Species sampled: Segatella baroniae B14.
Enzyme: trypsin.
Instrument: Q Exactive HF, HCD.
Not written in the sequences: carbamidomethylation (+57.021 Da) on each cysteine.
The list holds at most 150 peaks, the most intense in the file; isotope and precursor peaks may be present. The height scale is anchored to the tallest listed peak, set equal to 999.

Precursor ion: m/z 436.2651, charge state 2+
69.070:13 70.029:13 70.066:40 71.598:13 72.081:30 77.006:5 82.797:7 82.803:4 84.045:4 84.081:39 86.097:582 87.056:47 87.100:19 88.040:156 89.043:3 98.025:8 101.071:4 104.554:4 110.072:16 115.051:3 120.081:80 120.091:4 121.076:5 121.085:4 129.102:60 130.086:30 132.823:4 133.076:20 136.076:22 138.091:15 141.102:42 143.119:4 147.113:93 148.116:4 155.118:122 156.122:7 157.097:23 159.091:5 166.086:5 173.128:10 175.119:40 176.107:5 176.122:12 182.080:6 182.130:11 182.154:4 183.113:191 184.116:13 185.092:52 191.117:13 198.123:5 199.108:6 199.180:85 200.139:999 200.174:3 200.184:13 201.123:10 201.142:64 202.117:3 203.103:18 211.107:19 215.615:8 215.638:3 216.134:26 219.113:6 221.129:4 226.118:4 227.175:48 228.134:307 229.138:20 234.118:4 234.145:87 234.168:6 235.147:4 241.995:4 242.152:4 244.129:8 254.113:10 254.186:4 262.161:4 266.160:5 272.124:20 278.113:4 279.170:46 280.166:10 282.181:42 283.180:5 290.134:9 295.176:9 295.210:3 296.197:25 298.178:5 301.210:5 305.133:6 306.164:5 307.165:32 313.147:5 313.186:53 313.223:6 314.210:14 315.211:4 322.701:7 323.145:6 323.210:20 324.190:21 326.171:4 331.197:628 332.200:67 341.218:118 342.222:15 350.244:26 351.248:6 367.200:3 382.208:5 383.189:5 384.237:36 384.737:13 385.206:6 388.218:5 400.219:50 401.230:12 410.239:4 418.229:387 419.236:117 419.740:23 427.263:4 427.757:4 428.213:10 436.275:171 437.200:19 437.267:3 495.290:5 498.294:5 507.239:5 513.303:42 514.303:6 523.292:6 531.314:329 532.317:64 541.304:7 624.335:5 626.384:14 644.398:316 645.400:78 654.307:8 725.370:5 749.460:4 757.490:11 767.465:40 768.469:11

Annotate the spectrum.
immonium P 70.066 | immonium K-NH3 84.081 | immonium L/I 86.097 | a1 87.056 | immonium L/I+i 87.100 | y1-H2O 129.102 | y1-NH3 130.086 | y1 147.113 | y1+i 148.116 | internal-SP-CO 157.097 | internal-IS-CO 173.128 | internal-IS-H2O 183.113 | internal-IS-H2O+i 184.116 | internal-SP 185.092 | internal-LI-CO 199.180 | a2 200.139 | internal-LI-CO+i 200.184 | internal-IS 201.123 | b2-NH3 211.107 | y2-H2O 216.134 | internal-LI 227.175 | b2 228.134 | b2+i 229.138 | y2 234.145 | y2+i 235.147 | internal-SPS-H2O 254.113 | y5^2 266.160 | internal-SPS 272.124 | internal-ISP-H2O 280.166 | internal-IIS-H2O 296.197 | internal-ISP 298.178 | y3-H2O 313.186 | a3 313.223 | internal-IIS 314.210 | internal-IIS+i 315.211 | y6^2 322.701 | b3-H2O 323.210 | b3-NH3 324.190 | y3 331.197 | y3+i 332.200 | b3 341.218 | b3+i 342.222 | internal-ISPS 385.206 | y4-H2O 400.219 | y4 418.229 | y4+i 419.236 | p-H2O^2 427.263 | p-NH3^2 427.757 | y5-H2O 513.303 | y5-H2O+i 514.303 | y5 531.314 | y5+i 532.317 | y6-H2O 626.384 | y6 644.398 | y6+i 645.400

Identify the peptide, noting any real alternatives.
NLIISPSK
Estimated confidence: high
Competing matches: -

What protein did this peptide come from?
Putative lipoprotein (PBR_0861, D8E0N4), residues 162 to 169.

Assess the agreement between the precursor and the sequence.
By calculation the m/z is 436.2660, which means an error of -2.1 ppm.

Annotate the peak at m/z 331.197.
m/z 331.197: y3, the last 3 residues (PSK), charge 1+.

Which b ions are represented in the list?
b2 and b3.